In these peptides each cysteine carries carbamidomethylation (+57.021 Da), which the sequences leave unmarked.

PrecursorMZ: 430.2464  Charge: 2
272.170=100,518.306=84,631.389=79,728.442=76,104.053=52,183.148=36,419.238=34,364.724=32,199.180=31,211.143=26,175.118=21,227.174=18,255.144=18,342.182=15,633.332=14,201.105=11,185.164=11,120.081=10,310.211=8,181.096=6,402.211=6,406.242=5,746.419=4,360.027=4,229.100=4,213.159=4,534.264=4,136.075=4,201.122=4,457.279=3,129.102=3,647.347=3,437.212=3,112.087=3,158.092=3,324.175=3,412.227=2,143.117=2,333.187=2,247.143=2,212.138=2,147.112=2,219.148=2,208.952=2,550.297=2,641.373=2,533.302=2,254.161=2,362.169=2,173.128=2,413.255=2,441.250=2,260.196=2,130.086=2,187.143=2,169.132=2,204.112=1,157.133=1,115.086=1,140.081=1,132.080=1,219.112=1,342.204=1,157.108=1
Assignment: MPLVFPR
Probability: 99%
Modified residues: none; Molecular formula: C41H66N10O8S; Theoretical neutral mass: 858.4786 Da; Residues whose order the peaks leave open: none
Ion assignments: 175.118 (y(1)), 272.170 (y(2)), 419.238 (y(3)), 518.306 (y(4)), 631.389 (y(5)), 728.442 (y(6)), 364.724 (y(6)(2+)), 229.100 (b(2)), 342.182 (b(3)), 441.250 (b(4)), 157.108 (y(1)-H2O), 158.092 (y(1)-NH3), 254.161 (y(2)-H2O), 255.144 (y(2)-NH3), 402.211 (y(3)-NH3), 324.175 (b(3)-H2O), 201.105 (a(2)), 413.255 (a(4)), 183.148 (internal PL-CO), 185.164 (internal LV-CO), 211.143 (internal PL), 213.159 (internal LV), 219.148 (internal VF-CO), 247.143 (internal VF), 310.211 (internal PLV), 457.279 (internal PLVF), 104.053 (M immonium), 112.087 (R-NH3 immonium), 120.081 (F immonium)

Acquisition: Conditions of this sample: organism: Homo sapiens; material: ancient dental calculus; protein fraction: insoluble (GuHCl). Digestion enzyme: trypsin.